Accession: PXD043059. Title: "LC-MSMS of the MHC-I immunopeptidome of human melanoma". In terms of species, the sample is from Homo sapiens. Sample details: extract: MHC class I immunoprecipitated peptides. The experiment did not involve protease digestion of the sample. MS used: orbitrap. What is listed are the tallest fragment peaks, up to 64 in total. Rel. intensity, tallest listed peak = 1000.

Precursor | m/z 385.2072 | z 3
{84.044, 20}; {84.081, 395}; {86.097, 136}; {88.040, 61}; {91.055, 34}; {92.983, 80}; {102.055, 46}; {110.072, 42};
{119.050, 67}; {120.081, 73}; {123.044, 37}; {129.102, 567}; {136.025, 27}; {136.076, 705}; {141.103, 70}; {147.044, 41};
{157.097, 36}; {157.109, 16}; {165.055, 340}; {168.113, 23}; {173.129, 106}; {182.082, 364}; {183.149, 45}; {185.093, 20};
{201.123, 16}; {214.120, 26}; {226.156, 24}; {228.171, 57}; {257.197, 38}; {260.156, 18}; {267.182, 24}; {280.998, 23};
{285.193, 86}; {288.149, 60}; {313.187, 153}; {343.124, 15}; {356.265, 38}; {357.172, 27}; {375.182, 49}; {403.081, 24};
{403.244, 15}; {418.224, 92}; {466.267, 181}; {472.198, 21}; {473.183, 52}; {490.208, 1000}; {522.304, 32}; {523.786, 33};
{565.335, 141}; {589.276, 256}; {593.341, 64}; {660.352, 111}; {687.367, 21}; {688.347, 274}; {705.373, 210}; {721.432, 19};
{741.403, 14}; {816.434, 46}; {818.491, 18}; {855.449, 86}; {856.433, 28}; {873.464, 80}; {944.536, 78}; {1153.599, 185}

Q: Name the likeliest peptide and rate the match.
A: RMSDVVKGVY [99%]

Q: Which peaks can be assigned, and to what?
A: b4 490.208, Imm-Y 136.076, int GV-CO 129.102, Imm-K-NH3 84.081, y1 182.082, b6 688.347, b5 589.276, precursor 1153.599, y4 466.267, y5 565.335, a6 660.352, b8-H2O 855.449, int VKG 285.193, b8 873.464, Imm-D 88.040, b2 288.149, int VK 228.171, b4-NH3 473.183, b3 375.182, b7 816.434, int GV 157.097, b8-NH3 856.433, b3-H2O 357.172, b4-H2O 472.198, a2 260.156

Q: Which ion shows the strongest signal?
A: That's b4 at m/z 490.208, in other words the first 4 residues (RMSD), charge 1+.